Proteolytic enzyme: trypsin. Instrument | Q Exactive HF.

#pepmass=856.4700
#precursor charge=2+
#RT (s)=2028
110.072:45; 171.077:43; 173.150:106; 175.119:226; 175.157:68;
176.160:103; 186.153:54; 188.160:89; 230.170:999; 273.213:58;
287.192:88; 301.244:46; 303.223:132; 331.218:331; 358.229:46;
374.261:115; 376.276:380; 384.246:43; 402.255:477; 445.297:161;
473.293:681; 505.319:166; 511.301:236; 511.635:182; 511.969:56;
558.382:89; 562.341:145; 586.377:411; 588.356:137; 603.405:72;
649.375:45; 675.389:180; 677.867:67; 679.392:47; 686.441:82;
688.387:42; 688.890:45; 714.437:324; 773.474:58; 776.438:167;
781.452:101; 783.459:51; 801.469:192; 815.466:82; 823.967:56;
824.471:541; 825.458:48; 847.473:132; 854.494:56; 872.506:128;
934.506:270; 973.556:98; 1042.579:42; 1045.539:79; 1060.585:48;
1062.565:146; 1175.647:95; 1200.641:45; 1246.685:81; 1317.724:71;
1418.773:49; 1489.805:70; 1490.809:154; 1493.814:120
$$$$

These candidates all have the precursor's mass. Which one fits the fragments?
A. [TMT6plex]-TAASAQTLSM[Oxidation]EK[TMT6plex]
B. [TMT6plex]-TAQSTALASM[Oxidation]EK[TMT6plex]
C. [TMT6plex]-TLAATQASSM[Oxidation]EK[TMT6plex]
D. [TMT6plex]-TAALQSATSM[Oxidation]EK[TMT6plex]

D ([TMT6plex]-TAALQSATSM[Oxidation]EK[TMT6plex]). Matches among the b and y ions: 7 for A, 6 for B, 6 for C and 11 for D.

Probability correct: 99%
Annotation:
| m/z | ion |
|---|---|
| 230.170 | whole tag |
| 303.223 | a1 |
| 331.218 | b1 |
| 374.261 | a2 |
| 376.276 | y1 |
| 384.246 | b2-H2O |
| 402.255 | b2 |
| 445.297 | a3 |
| 473.293 | b3 |
| 505.319 | y2 |
| 558.382 | a4 |
| 586.377 | b4 |
| 588.356 | y3-CH4SO |
| 675.389 | y4-CH4SO |
| 686.441 | a5 |
| 714.437 | b5 |
| 773.474 | a6 |
| 776.438 | y5-CH4SO |
| 783.459 | b6-H2O |
| 801.469 | b6 |
| 824.471 | parent-CH4SO^2 |
| 847.473 | y6-CH4SO |
| 854.494 | b7-H2O |
| 872.506 | b7 |
| 934.506 | y7-CH4SO |
| 973.556 | b8 |
| 1042.579 | b9-H2O |
| 1060.585 | b9 |
| 1062.565 | y8-CH4SO |
| 1175.647 | y9-CH4SO |
| 1246.685 | y10-CH4SO |
| 1317.724 | y11-CH4SO |